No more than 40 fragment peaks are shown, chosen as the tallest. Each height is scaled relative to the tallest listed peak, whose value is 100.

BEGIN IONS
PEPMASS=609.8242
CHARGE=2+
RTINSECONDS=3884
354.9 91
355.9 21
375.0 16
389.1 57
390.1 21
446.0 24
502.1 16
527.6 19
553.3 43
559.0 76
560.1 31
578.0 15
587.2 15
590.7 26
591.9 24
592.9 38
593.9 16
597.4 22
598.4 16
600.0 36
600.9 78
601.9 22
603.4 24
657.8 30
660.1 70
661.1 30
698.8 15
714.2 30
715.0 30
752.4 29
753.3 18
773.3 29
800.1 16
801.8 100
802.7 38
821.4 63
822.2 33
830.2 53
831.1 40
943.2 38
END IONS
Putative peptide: [+42.0106]-ANM[+15.9949]ALTGILEK, 99%
PTMs: acetylation on the N-terminus and oxidation on M3
Formula: C52H91N13O18S
Precursor mass error: +1.0 ppm
Matched intensity: 34%
Backbone bonds with an ion: 5 of 10
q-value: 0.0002
Annotation: 389.1 y3; 502.1 y4; 773.3 y7; 553.3 y10^2; 375.0 b3; 446.0 b4; 830.2 b8; 559.0 b5 or y5; 660.1 y6 or b6; 600.9 prec-H2O^2; 390.1 y3 M+1

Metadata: Peptides were produced with trypsin as the protease. Tandem mass spectra were obtained by CID. Fragment tolerance: 0.5 m/z.